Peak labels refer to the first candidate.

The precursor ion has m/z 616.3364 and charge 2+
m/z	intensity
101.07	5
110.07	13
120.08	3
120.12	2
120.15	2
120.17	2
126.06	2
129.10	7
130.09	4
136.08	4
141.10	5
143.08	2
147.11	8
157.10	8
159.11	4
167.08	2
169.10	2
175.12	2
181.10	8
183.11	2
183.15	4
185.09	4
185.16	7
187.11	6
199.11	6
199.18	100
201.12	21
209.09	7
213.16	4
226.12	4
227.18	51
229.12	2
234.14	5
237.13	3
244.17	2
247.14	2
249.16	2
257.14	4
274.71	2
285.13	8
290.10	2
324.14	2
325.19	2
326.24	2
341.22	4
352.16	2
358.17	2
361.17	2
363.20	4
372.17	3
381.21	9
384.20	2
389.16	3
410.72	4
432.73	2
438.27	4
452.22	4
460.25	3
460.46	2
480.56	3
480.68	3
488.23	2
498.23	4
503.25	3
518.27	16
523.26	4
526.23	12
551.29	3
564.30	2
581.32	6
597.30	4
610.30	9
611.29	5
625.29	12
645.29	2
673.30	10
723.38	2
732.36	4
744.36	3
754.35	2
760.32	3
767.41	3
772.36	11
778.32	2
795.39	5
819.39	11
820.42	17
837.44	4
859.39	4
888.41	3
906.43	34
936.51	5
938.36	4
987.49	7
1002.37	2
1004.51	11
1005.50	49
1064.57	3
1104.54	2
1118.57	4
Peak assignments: y1 (147.11), y2 (234.14), y3 (381.21), y4 (518.27), y6 (732.36), y7 (819.39), y8 (906.43), y9 (1005.50), y9++ (503.25), y10 (1118.57), b2 (227.18), b3 (326.24), y1-H2O (129.10), y1-NH3 (130.09), y3-H2O (363.20), y6-NH3++ (358.17), y8-H2O (888.41), y9-H2O (987.49), y10-NH3++ (551.29), a2 (199.18), internal VS-CO (159.11), internal VS-H2O (169.10), internal IV-CO (185.16), internal VS (187.11), internal IV (213.16), internal VH (237.13), internal HF-CO (257.14), internal HF (285.13), internal SSD (290.10), internal DVH (352.16), internal VHF (384.20), internal VSSD (389.16), Imm-H (110.07), Imm-F (120.08)
Candidate: LIVSSDVHFSK
Certainty: near certain
Modified residues: none; Elemental formula: C56H90N14O17; Calculated mass: 1230.6608 Da; Error: -2.1 ppm; Explained intensity: 57%; Bonds covered: 9 of 10; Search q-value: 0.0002; Protein match: Large ribosomal subunit protein eL22 (RpL22, P50887); Location: 241-251; Precursor neutral mass: 1230.658 Da

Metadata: organism=Drosophila melanogaster. Digestion was done with trypsin. Instrument: Q Exactive, HCD.